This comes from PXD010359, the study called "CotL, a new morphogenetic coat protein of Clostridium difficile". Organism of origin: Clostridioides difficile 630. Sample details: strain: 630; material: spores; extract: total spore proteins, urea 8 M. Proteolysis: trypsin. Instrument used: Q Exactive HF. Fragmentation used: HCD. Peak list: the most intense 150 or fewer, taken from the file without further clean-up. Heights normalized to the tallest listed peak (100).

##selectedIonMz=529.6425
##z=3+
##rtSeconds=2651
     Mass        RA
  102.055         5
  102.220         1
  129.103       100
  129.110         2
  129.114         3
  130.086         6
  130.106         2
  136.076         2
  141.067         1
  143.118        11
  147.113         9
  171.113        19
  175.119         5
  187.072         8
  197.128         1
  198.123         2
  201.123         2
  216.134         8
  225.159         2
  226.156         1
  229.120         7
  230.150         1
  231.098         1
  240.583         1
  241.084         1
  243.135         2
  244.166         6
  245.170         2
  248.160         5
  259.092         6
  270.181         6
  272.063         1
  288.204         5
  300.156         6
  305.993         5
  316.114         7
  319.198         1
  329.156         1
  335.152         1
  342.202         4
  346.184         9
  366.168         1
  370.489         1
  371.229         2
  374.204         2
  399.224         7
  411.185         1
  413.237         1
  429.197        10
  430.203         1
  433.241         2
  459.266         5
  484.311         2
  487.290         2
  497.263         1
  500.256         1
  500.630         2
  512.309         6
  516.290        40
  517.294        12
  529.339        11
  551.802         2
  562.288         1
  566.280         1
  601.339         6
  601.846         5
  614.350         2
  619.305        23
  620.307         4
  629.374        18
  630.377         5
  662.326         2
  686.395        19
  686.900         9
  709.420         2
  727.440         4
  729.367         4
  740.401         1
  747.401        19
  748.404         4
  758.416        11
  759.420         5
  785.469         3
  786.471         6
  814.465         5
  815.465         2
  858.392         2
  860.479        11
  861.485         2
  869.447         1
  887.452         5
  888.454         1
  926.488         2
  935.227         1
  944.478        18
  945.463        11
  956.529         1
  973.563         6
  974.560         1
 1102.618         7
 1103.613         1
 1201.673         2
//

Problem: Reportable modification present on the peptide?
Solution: Nope.

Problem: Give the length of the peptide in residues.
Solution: Residue count: 15.

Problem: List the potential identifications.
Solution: SKGIVELLKGENATK 99%

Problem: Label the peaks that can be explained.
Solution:
129.103  y1-18
619.305  y6
686.395  y13^2
747.401  y7
860.479  y8
686.900  y13^2 13C
147.113  y1
216.134  b2
1102.618  y10
399.224  internal-GIVE
601.339  y11^2
973.563  y9
130.086  y1-17
270.181  internal-GIV
102.055  E immonium
601.846  y11^2 13C
248.160  y2
342.202  internal-IVE
748.404  y7 13C
620.307  y6 13C
727.440  b7
433.241  y4
374.204  y7^2
861.485  y8 13C
198.123  b2-18
614.350  b6
500.630  y14^3
1201.673  y11
487.290  y9^2
551.802  y10^2
484.311  internal-ELLK
709.420  b7-18
1103.613  y10 13C
562.288  y5
974.560  y9 13C
956.529  y9-17
230.150  y2-18
319.198  y3